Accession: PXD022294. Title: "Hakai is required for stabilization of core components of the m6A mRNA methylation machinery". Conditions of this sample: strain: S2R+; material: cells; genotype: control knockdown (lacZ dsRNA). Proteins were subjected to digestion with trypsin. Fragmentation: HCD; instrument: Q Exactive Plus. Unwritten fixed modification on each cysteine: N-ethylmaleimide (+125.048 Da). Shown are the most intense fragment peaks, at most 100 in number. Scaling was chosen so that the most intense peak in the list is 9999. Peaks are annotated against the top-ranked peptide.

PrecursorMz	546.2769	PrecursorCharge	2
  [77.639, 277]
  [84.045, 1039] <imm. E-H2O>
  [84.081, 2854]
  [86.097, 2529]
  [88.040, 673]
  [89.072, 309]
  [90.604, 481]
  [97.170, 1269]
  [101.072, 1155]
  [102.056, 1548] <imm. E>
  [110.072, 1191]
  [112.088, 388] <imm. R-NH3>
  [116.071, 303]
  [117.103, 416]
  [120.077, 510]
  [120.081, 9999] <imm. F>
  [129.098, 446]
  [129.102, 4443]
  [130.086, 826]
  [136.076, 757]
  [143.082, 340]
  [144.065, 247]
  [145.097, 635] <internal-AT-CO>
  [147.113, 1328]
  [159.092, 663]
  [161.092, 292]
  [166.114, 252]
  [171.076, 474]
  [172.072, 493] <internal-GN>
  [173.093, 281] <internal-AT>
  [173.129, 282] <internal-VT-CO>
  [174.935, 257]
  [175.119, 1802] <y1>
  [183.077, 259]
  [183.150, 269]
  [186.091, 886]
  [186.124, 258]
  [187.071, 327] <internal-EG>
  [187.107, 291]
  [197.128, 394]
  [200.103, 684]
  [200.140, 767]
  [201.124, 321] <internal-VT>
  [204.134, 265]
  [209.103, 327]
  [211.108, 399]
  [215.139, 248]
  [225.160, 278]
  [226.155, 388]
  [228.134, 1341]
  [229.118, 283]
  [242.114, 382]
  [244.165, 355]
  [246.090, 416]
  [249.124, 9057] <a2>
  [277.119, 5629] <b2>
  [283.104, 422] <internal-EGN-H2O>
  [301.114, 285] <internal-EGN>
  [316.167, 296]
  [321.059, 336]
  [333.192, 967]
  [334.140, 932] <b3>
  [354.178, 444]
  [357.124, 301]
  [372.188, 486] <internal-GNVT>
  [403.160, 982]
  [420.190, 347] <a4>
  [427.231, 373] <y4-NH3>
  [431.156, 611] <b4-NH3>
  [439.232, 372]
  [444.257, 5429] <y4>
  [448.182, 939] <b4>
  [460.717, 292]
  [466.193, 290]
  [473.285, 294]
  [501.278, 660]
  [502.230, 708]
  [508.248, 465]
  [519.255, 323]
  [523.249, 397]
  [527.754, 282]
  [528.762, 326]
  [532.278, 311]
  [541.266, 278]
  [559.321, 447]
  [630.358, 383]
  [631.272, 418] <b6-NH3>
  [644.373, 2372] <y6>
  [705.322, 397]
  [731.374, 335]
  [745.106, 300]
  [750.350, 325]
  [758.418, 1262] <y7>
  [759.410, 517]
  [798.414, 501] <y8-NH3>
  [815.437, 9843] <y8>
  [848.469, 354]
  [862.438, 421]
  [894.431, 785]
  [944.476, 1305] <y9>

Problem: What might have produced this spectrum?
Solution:
* FEGNVTPATR, very strong